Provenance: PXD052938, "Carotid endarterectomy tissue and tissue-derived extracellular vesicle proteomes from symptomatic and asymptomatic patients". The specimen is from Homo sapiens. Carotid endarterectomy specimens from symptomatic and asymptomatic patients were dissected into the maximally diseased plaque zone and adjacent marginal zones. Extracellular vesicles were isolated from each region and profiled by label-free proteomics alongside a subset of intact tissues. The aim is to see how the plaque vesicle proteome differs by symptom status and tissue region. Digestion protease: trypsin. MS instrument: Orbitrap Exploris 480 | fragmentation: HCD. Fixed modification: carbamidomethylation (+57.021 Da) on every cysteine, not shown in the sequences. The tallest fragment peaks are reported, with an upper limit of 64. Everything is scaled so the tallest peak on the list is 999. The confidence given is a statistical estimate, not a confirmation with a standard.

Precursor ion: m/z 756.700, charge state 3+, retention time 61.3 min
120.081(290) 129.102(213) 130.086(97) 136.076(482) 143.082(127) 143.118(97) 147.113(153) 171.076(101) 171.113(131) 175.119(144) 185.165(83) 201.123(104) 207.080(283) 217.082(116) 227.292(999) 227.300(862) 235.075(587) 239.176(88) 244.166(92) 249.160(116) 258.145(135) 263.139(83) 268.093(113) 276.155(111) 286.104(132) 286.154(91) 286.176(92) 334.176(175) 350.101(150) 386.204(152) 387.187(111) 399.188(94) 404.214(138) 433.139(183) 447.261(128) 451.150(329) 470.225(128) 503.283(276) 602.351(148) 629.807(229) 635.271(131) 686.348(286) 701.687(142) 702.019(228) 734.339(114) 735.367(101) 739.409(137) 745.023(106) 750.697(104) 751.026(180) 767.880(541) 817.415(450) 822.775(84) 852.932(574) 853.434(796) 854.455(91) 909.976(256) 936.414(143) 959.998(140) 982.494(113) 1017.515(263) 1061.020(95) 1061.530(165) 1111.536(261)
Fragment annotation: 147.113 -> y1 | 276.155 -> y2 | 404.214 -> y3 | 503.283 -> y4 | 602.351 -> y5 | 739.409 -> y6 | 982.494 -> y8 | 1111.536 -> y9 | 629.807 -> y10 2+ | 686.348 -> y11 2+ | 767.880 -> y12 2+ | 817.415 -> y13 2+ | 852.932 -> y14 2+ | 959.998 -> y16 2+ | 1017.515 -> y17 2+ | 1061.020 -> y18 2+ | 235.075 -> b2 | 350.101 -> b3 | 451.150 -> b4 | 635.271 -> b6 | 734.339 -> b7 | 129.102 -> y1-H2O | 130.086 -> y1-NH3 | 258.145 -> y2-H2O | 386.204 -> y3-H2O | 387.187 -> y3-NH3 | 171.076 -> b2-CH4SO | 286.104 -> b3-CH4SO | 433.139 -> b4-H2O | 207.080 -> a2 | 735.367 -> prec-CH4SO 3+ | 750.697 -> prec-H2O 3+ | 751.026 -> prec-NH3 3+ | 143.118 -> internal-AV-CO | 171.113 -> internal-AV | 217.082 -> internal-DT | 263.139 -> internal-VY | 286.176 -> internal-TLA | 334.176 -> internal-AVY | 447.261 -> internal-LAVY | 120.081 -> immonium F | 136.076 -> immonium Y | 853.434 -> y14 2+ isotope | 1061.530 -> y18 2+ isotope
Top hit: M[+15.9949]SDTLAVYIFEENHVVQEK
How sure: confident
Calculated mass: 2267.0780 Da | Cleavages seen: 17 of 18 | From protein: MAM domain-containing protein 2 (MAMDC2, Q7Z304) | Residues: 424-442 | Protein's organism: Homo sapiens | Residues whose order the peaks leave open: E12-N13